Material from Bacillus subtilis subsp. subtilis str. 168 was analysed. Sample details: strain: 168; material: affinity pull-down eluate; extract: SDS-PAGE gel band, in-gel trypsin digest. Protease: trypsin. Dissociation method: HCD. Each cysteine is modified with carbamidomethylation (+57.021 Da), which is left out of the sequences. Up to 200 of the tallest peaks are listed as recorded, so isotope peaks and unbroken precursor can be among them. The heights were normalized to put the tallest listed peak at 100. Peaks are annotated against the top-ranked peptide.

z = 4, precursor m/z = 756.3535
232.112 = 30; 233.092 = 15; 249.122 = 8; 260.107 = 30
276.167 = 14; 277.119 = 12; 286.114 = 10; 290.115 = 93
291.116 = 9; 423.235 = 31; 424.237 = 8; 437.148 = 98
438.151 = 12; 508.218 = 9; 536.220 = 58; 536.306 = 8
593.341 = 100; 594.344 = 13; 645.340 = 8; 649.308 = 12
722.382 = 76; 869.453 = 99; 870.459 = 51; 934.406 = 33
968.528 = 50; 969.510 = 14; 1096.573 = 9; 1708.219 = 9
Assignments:
  276.167 y2
  423.235 y3
  593.341 y5
  722.382 y6
  869.453 y7
  968.528 y8
  1096.573 y9
  233.092 b2
  290.115 b3
  437.148 b4
  536.220 b5
  649.308 b6
  934.406 b9
  232.112 VC-28 internal
  249.122 FT internal
  260.107 VC internal
  277.119 FE internal
  286.114 NNG internal
  291.116 b3+i
  424.237 y3+i
  438.151 b4+i
  594.344 y5+i
  870.459 y7+i
Candidates, best first:
- [Formyl]-GFGM[Oxidation]VINNGFVCVENDEQVFEGIFTR [90%]
Formula: C133H196N34O43S2
Calculated monoisotopic mass: 3021.3637 Da
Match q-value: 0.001
Protein: Cyclic di-AMP receptor B (darB, O31698)
Organism: Bacillus subtilis
Precursor neutral mass: 3021.385 Da
Order not shown by the fragments: G1-F2, N7-G9, F10-E17, G22-I23, T25-R26